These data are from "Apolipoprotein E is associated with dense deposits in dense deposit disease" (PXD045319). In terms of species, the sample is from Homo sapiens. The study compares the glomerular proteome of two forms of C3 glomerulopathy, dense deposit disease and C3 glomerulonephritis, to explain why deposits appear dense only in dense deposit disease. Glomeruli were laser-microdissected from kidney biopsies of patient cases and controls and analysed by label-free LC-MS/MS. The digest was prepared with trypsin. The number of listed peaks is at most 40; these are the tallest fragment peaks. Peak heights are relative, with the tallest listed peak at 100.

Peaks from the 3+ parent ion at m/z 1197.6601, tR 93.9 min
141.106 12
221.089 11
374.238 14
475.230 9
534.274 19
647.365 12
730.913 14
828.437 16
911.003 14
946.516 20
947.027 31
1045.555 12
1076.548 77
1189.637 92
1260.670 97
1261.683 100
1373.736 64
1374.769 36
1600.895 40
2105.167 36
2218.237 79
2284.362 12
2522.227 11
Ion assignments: 1261.683 = y12 isotope, 1260.670 = y12, 1189.637 = b11, 2218.237 = b20, 1076.548 = y10, 1373.736 = y13, 1600.895 = y15, 1374.769 = b12, 2105.167 = b19, 946.516 = b17++, 534.274 = y5, 828.437 = b8, 911.003 = b16++, 374.238 = y4, 141.106 = a2, 647.365 = y6
Putative peptide: APSTWLTAYVVK(+57.02)VFSLAVNLIAIDSQVLC(+57.02)GAVK 0.35; else something else 0.65
Measured neutral mass: 3589.958 Da